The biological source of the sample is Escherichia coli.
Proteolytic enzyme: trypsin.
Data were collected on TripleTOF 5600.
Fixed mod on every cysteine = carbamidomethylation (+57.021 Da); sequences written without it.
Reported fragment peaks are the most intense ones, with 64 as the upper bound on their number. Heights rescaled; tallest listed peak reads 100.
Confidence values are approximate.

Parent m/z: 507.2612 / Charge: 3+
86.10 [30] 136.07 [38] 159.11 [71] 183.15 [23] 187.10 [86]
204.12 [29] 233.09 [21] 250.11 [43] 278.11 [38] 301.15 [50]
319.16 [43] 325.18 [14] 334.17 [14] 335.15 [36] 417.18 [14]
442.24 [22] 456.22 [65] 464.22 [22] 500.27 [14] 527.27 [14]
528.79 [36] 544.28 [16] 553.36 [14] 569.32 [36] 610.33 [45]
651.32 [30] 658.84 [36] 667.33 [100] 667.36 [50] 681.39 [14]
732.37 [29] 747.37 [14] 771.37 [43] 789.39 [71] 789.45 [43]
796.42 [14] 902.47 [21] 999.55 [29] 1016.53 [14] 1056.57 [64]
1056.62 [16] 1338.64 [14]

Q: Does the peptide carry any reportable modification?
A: Yes, record deamidation on N12.

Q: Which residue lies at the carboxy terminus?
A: The residue is lysine (K).

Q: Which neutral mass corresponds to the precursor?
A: That works out to 1518.762 Da: (m/z − 1.00728) × 3.

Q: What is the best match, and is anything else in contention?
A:
1) SVNYGPLGYIHN(deam)GK (0.90)

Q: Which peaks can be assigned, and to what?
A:
mz,ion
319.16,y3
456.22,y4
732.37,y6
789.39,y7
902.47,y8
500.27,y9^2
667.33,y12^2
301.15,b3
464.22,b4
771.37,b8-NH3
86.10,imm L/I

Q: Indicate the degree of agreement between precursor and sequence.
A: Calculation gives m/z 507.2562, hence an error of +9.9 ppm.

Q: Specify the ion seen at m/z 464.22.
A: At m/z 464.22 the ion is b4, which denotes the first 4 residues (SVNY), charge 1+.

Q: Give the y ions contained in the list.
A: y3, y4, y6, y7, y8, y9 and y12.

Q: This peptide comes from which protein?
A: L-asparaginase 2 (ansB, P00805), residues 195 to 208.